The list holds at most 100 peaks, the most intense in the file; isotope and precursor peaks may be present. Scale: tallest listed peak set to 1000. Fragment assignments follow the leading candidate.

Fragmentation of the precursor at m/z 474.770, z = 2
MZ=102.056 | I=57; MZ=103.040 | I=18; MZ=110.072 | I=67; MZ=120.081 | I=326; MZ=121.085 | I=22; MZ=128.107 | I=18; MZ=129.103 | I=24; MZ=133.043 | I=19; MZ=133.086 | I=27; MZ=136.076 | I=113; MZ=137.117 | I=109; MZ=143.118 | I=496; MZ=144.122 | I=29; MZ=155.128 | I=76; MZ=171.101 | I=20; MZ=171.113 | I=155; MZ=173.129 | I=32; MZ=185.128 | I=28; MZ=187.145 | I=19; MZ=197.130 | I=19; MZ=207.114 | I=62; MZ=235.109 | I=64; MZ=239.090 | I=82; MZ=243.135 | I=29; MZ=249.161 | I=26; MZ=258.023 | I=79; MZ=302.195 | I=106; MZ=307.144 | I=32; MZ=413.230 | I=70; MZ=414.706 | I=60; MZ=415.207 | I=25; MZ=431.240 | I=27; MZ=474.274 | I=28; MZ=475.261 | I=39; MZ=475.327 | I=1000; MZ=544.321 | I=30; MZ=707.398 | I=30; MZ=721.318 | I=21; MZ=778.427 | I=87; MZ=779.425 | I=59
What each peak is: 155.128: y1 +K(+8), 302.195: y2 +F, 431.240: y3 +E, 544.321: y4 +I, 707.398: y5 +Y, 778.427: y6 +A, 171.113: b2 +GI, 137.117: y1-H2O, 413.230: y3-H2O, 143.118: a2, 185.128: internal IA, 207.114: internal AY-CO, 235.109: internal AY, 243.135: internal IE, 102.056: imm E, 120.081: imm F, 136.076: imm Y, 121.085: imm F 13C, 144.122: a2 13C, 779.425: y6 13C
Top candidate: GIAYIEFK(+8)
Chance of being right: 99%
Other candidates: nothing close
Chemical formula: C40[13C]6H69N7[15N]2O12
Calculated mass: 947.5208 Da
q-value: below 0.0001
From protein: Nucleolin (NCL, P19338)
Neutral mass: 947.525 Da

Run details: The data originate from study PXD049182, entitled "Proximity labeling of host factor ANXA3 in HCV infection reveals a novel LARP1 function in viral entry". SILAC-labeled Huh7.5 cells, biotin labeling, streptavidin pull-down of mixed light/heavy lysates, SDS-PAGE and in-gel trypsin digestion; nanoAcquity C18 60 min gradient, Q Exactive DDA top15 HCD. Experimental condition: organism: Homo sapiens; hepatitis C virus; strain: Huh7.5; material: cell lysate streptavidin pull-down; extract: biotinylated proteins, streptavidin enrichment, in-gel trypsin digest. The enzyme used for digestion was trypsin. MS instrument: Q Exactive | fragmentation: HCD.